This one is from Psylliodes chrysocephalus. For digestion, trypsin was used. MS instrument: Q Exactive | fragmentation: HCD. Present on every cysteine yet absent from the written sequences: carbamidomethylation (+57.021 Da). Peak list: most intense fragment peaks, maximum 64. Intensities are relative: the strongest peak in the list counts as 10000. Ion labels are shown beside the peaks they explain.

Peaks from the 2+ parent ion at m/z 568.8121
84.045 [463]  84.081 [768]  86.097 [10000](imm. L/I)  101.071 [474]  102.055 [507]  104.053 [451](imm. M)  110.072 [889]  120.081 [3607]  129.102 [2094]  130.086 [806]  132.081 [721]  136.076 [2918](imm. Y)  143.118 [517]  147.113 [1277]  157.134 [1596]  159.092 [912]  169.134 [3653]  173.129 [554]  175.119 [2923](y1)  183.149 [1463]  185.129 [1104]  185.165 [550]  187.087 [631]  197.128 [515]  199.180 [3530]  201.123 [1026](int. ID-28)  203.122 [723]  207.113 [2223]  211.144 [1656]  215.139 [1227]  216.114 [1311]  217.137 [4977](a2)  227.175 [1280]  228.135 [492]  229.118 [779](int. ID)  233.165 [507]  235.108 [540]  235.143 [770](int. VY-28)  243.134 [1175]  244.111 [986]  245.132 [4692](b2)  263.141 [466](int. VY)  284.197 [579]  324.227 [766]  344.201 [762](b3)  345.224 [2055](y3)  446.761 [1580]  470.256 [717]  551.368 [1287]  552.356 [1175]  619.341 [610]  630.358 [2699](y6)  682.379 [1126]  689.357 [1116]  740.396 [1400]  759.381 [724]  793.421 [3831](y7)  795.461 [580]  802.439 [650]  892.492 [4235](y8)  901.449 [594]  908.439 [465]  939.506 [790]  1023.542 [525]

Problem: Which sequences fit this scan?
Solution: LMVYGIDGIR (99%)

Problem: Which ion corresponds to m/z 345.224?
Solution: The ion observed at m/z 345.224 is y3. It represents the last 3 residues (GIR), charge 1+.

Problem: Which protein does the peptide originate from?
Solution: Glucose-methanol-choline oxidoreductase N-terminal domain-containing protein (PSYICH_LOCUS2984, A0A9P0CIF5), residues 570 to 579; the same sequence is also encoded elsewhere (other genes: 1).